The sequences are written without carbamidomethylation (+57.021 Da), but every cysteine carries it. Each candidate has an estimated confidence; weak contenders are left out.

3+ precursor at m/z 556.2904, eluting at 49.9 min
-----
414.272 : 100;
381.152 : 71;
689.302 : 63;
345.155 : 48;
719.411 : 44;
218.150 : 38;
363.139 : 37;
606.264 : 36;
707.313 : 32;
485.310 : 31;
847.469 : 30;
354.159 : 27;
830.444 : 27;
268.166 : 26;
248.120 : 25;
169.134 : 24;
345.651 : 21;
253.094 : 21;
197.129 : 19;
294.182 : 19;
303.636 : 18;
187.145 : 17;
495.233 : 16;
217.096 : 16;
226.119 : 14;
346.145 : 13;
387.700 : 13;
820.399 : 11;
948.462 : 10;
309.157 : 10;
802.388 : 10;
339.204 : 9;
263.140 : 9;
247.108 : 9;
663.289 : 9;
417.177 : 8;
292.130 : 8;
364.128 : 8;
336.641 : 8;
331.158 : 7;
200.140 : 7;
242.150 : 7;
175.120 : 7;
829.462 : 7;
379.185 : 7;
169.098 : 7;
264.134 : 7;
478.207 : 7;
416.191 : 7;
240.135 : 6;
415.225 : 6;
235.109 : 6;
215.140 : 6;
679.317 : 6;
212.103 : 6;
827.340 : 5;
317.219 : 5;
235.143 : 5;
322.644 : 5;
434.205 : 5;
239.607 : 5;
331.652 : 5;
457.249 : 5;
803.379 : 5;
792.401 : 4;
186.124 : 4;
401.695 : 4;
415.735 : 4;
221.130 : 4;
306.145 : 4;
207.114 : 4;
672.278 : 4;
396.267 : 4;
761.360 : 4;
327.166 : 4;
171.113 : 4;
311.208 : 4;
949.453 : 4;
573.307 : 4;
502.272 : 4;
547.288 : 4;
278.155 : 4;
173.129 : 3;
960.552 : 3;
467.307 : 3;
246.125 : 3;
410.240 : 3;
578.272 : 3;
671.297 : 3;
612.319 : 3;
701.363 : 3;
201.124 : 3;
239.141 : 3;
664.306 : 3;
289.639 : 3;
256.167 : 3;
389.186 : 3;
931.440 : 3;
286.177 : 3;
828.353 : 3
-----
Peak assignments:
m/z 218.150: y2
m/z 317.219: y3
m/z 414.272: y4
m/z 485.310: y5
m/z 719.411: y7
m/z 847.469: y8
m/z 960.552: y9
m/z 253.094: b2
m/z 381.152: b3
m/z 478.207: b4
m/z 239.607: b4(2+)
m/z 606.264: b5
m/z 303.636: b5(2+)
m/z 707.313: b6
m/z 354.159: b6(2+)
m/z 820.399: b7
m/z 948.462: b8
m/z 200.140: y2-18
m/z 201.124: y2-17
m/z 830.444: y8-17
m/z 363.139: b3-18
m/z 364.128: b3-17
m/z 689.302: b6-18
m/z 345.155: b6-18(2+)
m/z 802.388: b7-18
m/z 401.695: b7-18(2+)
m/z 578.272: a5
m/z 679.317: a6
m/z 792.401: a7
m/z 169.098: internal AP
m/z 169.134: internal PV-28
m/z 171.113: internal VA
m/z 187.145: internal TI-28
m/z 197.129: internal PV
m/z 207.114: internal YA-28
m/z 215.140: internal TI
m/z 226.119: internal QP
m/z 235.109: internal YA
m/z 240.135: internal AAP
m/z 242.150: internal IQ
m/z 264.134: internal QY-28
m/z 268.166: internal APV
m/z 292.130: internal QY
m/z 306.145: internal YAA
m/z 309.157: internal PQT-18
m/z 327.166: internal PQT
m/z 339.204: internal AAPV
m/z 434.205: internal QYAA
Peptide: HDQPQTIQYAAPVAK - 0.99
Calculated monoisotopic mass: 1665.8475 Da
Precursor neutral mass: 1665.849 Da

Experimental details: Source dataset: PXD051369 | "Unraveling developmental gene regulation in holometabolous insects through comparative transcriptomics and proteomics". The origin of the sample is Bombyx mori. Recorded for this sample: material: whole animal; time: pupa, day 3 post-pupation; stage: pupa. The protease used was trypsin. MS instrument: Orbitrap Exploris 480 | fragmentation: HCD.